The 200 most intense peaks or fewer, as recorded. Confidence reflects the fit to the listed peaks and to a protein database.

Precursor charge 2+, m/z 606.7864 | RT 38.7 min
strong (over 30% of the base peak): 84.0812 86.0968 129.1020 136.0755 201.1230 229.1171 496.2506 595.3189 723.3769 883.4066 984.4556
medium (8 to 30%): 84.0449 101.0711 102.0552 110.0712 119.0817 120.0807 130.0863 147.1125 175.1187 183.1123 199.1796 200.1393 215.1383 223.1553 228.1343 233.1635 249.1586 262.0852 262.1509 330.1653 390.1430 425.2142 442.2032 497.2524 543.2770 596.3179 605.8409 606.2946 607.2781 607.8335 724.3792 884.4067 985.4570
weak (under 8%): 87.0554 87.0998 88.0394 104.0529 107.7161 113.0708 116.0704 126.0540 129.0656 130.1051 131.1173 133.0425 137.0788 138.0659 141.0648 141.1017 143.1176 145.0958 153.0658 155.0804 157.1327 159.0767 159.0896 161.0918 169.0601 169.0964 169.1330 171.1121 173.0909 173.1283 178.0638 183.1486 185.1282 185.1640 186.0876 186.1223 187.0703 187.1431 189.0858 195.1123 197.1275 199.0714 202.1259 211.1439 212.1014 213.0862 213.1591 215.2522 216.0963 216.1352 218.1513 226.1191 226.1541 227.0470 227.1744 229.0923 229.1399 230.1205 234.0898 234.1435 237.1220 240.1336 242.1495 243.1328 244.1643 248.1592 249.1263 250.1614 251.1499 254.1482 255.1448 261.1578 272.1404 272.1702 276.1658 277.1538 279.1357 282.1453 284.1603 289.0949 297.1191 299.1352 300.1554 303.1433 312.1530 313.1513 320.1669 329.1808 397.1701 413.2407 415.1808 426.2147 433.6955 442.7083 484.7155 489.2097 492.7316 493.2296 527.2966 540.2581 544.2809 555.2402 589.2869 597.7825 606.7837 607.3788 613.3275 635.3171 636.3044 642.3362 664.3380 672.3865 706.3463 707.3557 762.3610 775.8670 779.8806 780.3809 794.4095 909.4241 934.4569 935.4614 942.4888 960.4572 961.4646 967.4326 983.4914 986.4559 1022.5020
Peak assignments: y1 175.1187, y2 262.1509, y3 425.2142, y4 496.2506, y5 595.3189, y6 723.3769, y7 883.4066, y7²⁺ 442.2032, y8 984.4556, y8²⁺ 492.7316, b2 229.1171, b3 330.1653, y6-NH3 706.3463, y7-NH3²⁺ 433.6955, y8-NH3 967.4326, b3-H2O 312.1530, a1 88.0394, a2 201.1230, parent-H2O²⁺ 597.7825, parent²⁺ 606.7837, internal VA-CO 143.1176, internal VA 171.1121, internal IT-CO 187.1431, internal IT-H2O 197.1275, internal QV-CO 200.1393, internal IT 215.1383, internal QV 228.1343, internal TC(+57.02)-CO 234.0898, internal TC(+57.02) 262.0852, internal C(+57.02)Q 289.0949, internal TC(+57.02)Q 390.1430, internal TC(+57.02)QV 489.2097, Imm-Q-NH3 84.0449, Imm-L/I 86.0968, Imm-Q 101.0711, Imm-C(cam) 133.0425, Imm-Y 136.0755, Imm-L/I iso1 87.0998, Imm-Y iso1 137.0788, a2 iso1 202.1259, internal QV iso1 229.1399, b2 iso1 230.1205, y3 iso1 426.2147, y7²⁺ iso1 442.7083, y8²⁺ iso1 493.2296, y4 iso1 497.2524, y5 iso1 596.3179, y6-NH3 iso1 707.3557, y6 iso1 724.3792, y7 iso1 884.4067, y8 iso1 985.4570, y8 iso2 986.4559
Matches:
#1 DITC(+57.02)QVAYSR, probability 99%
PTMs: carbamidomethylation on C4 | Chemical formula: C50H81N15O18S | Share of listed intensity explained: 55% | Bonds covered: 8 of 9 | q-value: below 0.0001 | Protein match: Large ribosomal subunit protein uL18 (A0A7M7GB40) | Position in protein: 59-68 | Taxon: Nasonia vitripennis | Measured neutral mass: 1211.558 Da | Order taken from the database: D1-I2

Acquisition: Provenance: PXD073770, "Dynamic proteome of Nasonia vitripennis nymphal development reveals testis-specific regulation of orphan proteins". Organism: Nasonia vitripennis. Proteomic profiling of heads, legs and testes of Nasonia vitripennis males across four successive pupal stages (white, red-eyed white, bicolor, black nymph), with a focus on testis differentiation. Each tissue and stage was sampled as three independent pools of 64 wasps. Protease for the digest: trypsin. Mass spectrometer: Q Exactive HF.